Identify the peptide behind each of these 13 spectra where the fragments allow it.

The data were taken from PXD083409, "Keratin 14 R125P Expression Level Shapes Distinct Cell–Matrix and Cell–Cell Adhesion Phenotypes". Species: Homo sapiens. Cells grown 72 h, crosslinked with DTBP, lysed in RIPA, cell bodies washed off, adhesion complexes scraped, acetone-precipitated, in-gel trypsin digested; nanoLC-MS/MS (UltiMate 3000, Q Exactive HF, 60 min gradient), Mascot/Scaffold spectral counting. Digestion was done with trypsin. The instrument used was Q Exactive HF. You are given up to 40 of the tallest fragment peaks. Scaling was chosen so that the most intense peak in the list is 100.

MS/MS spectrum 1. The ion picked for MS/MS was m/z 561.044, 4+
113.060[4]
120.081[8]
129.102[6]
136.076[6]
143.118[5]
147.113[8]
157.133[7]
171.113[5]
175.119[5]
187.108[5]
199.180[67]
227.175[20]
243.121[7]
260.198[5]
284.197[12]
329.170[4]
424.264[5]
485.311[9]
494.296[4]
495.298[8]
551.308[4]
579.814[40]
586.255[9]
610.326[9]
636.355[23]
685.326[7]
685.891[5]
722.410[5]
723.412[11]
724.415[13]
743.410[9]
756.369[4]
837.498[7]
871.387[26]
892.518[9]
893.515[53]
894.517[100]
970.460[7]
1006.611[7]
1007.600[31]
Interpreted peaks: 175.119 -> y1, 551.308 -> y9++, 579.814 -> y10++, 636.355 -> y11++, 685.891 -> y12++, 743.410 -> y13++, 586.255 -> b6, 685.326 -> b7, 756.369 -> b8, 871.387 -> b9, 970.460 -> b10
Call: GADRADVADVLGTALEELNRR [0.90]
Modifications: none | Molecular formula: C92H157N31O34 | Calculated monoisotopic mass: 2240.1509 Da | Protein's organism: Homo sapiens

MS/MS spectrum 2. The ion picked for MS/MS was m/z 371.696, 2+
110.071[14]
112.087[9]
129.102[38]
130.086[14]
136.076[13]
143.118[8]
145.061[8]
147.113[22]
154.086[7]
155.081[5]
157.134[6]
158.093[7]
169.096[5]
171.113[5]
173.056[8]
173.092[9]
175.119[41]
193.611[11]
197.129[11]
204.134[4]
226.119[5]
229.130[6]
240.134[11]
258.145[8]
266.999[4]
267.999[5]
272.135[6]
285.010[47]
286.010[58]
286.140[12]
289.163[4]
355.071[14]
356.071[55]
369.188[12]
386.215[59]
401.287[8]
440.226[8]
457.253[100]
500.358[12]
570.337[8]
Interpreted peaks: 175.119 -> y1, 457.253 -> y4, 229.130 -> y4++, 570.337 -> y5, 173.056 -> b2, 286.140 -> b3, 158.093 -> y1-NH3, 440.226 -> y4-NH3, 145.061 -> a2, 258.145 -> a3, 112.087 -> R-NH3 immonium
Call: DGLQGPR [0.75]

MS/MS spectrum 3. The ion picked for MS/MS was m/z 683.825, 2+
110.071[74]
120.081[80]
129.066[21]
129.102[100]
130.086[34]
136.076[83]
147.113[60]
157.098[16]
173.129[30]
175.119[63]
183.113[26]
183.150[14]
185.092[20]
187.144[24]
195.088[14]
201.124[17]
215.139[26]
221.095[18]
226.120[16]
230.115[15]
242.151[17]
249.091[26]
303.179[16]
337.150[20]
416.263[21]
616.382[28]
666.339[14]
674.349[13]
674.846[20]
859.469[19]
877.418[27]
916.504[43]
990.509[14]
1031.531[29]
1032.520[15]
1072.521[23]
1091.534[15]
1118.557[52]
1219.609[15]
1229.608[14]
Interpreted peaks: 175.119 -> y1, 303.179 -> y2, 416.263 -> y3, 616.382 -> y5, 916.504 -> y8, 1031.531 -> y9, 1118.557 -> y10, 1219.609 -> y11, 249.091 -> b2, 185.092 -> b2-CH4SO, 221.095 -> a2
Call: M[Oxidation]TSDGGWTVIQR [0.99]
Modifications: oxidation on M1 | Molecular formula: C57H91N17O20S | Calculated monoisotopic mass: 1365.6347 Da | Protein's organism: Homo sapiens

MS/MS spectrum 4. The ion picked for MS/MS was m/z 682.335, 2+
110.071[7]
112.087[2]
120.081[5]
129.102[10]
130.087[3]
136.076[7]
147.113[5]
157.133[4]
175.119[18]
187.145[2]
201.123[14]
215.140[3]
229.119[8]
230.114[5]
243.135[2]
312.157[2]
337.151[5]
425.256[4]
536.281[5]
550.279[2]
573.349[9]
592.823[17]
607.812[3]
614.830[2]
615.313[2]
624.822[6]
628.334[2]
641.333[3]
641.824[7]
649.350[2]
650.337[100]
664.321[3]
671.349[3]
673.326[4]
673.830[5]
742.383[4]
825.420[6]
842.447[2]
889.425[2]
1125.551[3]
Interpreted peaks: 175.119 -> y1, 573.349 -> y4, 624.822 -> y10++, 229.119 -> b2, 671.349 -> y5-NH3, 742.383 -> y6-NH3, 842.447 -> y7-CH4SO, 889.425 -> y7-NH3, 592.823 -> y10-CH4SO++, 312.157 -> b3-H2O, 1125.551 -> b10-CH4SO, 201.123 -> a2, 650.337 -> p-CH4SO++, 673.326 -> p-H2O++, 673.830 -> p-NH3++, 112.087 -> R-NH3 immonium
Call: DLTQM[Oxidation]ADELRR [0.90]
Modifications: oxidation on M5 | Molecular formula: C54H94N18O21S | Calculated monoisotopic mass: 1362.6562 Da | Protein's organism: Homo sapiens

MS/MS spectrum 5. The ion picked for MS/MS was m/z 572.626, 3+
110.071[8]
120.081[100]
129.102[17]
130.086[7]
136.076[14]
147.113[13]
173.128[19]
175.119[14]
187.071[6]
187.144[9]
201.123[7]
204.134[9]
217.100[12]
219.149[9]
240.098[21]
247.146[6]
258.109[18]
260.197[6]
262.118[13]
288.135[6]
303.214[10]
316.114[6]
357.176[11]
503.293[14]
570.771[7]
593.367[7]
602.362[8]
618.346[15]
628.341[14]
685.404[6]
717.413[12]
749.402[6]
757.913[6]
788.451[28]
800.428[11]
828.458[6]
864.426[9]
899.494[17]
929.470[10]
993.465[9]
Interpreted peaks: 147.113 -> y1, 204.134 -> y2, 593.367 -> y5, 129.102 -> y1-H2O, 130.086 -> y1-NH3, 110.071 -> H immonium, 136.076 -> Y immonium
Call: HLNQGTDEDIYLLGK [0.60]

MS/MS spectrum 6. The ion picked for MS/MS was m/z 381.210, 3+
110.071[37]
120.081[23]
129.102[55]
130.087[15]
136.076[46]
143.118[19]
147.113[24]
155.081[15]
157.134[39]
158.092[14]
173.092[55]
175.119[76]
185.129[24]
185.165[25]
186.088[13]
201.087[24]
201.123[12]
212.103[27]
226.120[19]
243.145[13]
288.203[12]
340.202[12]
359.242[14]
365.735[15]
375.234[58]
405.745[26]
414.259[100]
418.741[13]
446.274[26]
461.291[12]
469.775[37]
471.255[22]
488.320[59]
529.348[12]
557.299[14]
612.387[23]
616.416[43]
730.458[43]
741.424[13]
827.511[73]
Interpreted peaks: 175.119 -> y1, 529.348 -> y4, 158.092 -> y1-NH3, 612.387 -> y5-CH4SO, 110.071 -> H immonium
Call: AGLSHM[Oxidation]LIQR [0.60]

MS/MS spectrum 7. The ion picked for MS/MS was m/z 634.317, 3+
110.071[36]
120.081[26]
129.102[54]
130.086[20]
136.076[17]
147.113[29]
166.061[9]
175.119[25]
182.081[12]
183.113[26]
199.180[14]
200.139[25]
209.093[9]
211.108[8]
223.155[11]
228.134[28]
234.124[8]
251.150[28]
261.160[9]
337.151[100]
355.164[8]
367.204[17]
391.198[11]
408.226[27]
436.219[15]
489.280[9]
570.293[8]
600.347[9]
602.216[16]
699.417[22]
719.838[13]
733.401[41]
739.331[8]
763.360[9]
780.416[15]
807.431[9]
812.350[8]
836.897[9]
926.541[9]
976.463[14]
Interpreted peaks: 175.119 -> y1, 489.280 -> y4, 733.401 -> y6, 367.204 -> y6++, 251.150 -> b2, 223.155 -> a2, 110.071 -> H immonium, 120.081 -> F immonium
Call: LHLQGQTM[Oxidation]QDPFGEKR [0.90]
Modifications: oxidation on M8 | Molecular formula: C81H129N25O26S | Calculated monoisotopic mass: 1899.9261 Da | Protein's organism: Homo sapiens

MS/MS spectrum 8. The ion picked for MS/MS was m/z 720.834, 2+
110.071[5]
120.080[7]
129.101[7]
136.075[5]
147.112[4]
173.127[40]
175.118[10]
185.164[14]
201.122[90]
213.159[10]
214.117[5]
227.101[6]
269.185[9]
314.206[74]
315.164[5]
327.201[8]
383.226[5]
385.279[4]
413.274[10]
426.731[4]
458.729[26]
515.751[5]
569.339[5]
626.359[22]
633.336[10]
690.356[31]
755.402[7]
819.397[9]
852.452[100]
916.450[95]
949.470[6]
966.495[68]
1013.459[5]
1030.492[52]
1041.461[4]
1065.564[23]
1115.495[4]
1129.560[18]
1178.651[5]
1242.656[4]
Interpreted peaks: 147.112 -> y1, 1115.495 -> y10, 129.101 -> y1-H2O, 201.122 -> a2, 120.080 -> F immonium
Call: LDPSGTFC[Carbamidomethyl]LDSTK [0.60]

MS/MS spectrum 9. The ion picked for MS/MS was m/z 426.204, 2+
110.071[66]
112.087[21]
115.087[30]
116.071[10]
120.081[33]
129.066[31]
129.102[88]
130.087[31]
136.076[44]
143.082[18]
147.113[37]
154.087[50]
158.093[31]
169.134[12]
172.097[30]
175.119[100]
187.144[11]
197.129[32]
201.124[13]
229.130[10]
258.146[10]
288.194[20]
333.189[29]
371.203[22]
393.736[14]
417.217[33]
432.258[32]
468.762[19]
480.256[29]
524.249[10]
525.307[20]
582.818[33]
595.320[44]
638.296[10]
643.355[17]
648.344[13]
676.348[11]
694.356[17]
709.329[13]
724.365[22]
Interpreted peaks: 175.119 -> y1, 524.249 -> y4, 638.296 -> y5, 709.329 -> y6, 143.082 -> b2, 158.093 -> y1-NH3, 115.087 -> a2, 112.087 -> R-NH3 immonium, 120.081 -> F immonium
Call: AAANFSDR [0.99]
Modifications: none | Molecular formula: C35H54N12O13 | Calculated monoisotopic mass: 850.3933 Da | Protein's organism: Homo sapiens

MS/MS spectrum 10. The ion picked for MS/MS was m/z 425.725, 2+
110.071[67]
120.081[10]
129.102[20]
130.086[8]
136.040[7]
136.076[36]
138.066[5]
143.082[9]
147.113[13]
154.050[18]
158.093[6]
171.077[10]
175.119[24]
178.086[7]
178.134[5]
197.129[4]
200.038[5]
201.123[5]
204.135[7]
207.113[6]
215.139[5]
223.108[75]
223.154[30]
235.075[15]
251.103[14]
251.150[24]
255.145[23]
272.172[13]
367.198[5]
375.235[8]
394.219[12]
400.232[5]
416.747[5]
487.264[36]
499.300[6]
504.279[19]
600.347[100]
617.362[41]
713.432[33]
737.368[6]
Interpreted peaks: 175.119 -> y1, 272.172 -> y2, 400.232 -> y3, 487.264 -> y4, 600.347 -> y5, 251.103 -> b2, 158.093 -> y1-NH3, 255.145 -> y2-NH3, 223.108 -> a2, 201.123 -> LS internal, 136.076 -> Y immonium
Call: SYLSQPR [0.99]
Modifications: none | Molecular formula: C37H59N11O12 | Calculated monoisotopic mass: 849.4345 Da | Protein's organism: Homo sapiens

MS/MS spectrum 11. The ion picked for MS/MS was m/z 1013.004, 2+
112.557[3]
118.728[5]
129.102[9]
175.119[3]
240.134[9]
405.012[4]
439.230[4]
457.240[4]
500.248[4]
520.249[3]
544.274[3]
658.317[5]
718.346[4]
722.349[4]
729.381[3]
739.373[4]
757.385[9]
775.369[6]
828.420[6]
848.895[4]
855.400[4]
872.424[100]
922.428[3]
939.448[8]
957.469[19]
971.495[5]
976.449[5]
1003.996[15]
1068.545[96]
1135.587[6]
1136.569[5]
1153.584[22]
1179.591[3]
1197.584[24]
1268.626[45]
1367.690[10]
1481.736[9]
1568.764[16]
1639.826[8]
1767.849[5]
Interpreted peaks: 175.119 -> y1, 520.249 -> y6, 718.346 -> y8, 775.369 -> y9, 872.424 -> y10, 971.495 -> y11, 1068.545 -> y12, 1197.584 -> y13, 1268.626 -> y14, 1367.690 -> y15, 1481.736 -> y16, 1568.764 -> y17, 1639.826 -> y18, 1767.849 -> y20, 457.240 -> b5, 544.274 -> b6, 658.317 -> b7, 757.385 -> b8, 828.420 -> b9, 957.469 -> b10, 1153.584 -> b12, 855.400 -> y10-NH3, 1179.591 -> y13-H2O, 240.134 -> b2-H2O, 439.230 -> b5-H2O, 739.373 -> b8-H2O, 939.448 -> b10-H2O, 1135.587 -> b12-H2O, 1136.569 -> b12-NH3, 1003.996 -> p-H2O++
Call: EKGAASNVAEPVPGPTGGSSGR [0.99]
Modifications: none | Molecular formula: C83H137N27O32 | Calculated monoisotopic mass: 2023.9923 Da | Protein's organism: Homo sapiens

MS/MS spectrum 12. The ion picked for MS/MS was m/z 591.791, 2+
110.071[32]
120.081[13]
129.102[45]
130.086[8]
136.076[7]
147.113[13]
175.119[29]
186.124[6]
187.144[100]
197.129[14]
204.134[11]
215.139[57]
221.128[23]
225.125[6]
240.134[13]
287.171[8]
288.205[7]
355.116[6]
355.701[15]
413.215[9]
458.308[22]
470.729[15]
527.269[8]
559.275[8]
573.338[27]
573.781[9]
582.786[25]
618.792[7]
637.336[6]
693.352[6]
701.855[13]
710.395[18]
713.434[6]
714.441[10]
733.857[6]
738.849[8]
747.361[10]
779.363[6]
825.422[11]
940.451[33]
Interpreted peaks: 175.119 -> y1, 288.205 -> y2, 458.308 -> y4, 573.338 -> y5, 287.171 -> y5++, 710.395 -> y6, 355.701 -> y6++, 825.422 -> y7, 413.215 -> y7++, 940.451 -> y8, 470.729 -> y8++, 527.269 -> y9++, 225.125 -> b2-H2O, 215.139 -> a2, 582.786 -> p-H2O++, 110.071 -> H immonium
Call: EIDDHDAVLR [0.99]
Modifications: none | Molecular formula: C49H79N15O19 | Calculated monoisotopic mass: 1181.5677 Da | Protein's organism: Homo sapiens

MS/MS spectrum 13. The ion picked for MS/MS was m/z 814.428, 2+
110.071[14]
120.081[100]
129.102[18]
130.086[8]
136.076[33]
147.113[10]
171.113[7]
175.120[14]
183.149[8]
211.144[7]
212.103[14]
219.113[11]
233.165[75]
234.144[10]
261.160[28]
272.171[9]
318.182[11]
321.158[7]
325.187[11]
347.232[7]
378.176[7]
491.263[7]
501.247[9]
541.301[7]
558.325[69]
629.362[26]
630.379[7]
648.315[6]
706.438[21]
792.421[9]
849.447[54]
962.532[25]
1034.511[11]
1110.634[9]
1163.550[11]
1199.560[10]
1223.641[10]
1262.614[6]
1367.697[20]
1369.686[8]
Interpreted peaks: 147.113 -> y1, 234.144 -> y2, 347.232 -> y3, 558.325 -> y5, 629.362 -> y6, 792.421 -> y7, 849.447 -> y8, 962.532 -> y9, 1223.641 -> y12, 1367.697 -> y14, 261.160 -> b2, 318.182 -> b3, 129.102 -> y1-H2O, 130.086 -> y1-NH3, 541.301 -> y5-NH3, 501.247 -> b6-H2O, 648.315 -> b7-H2O, 233.165 -> a2, 171.113 -> LG internal, 212.103 -> PN internal, 325.187 -> PNL internal, 120.081 -> F immonium, 136.076 -> Y immonium
Call: FLGSGGFIGYAPNLSK [0.99]
Modifications: none | Molecular formula: C77H114N18O21 | Calculated monoisotopic mass: 1626.8406 Da | Protein's organism: Homo sapiens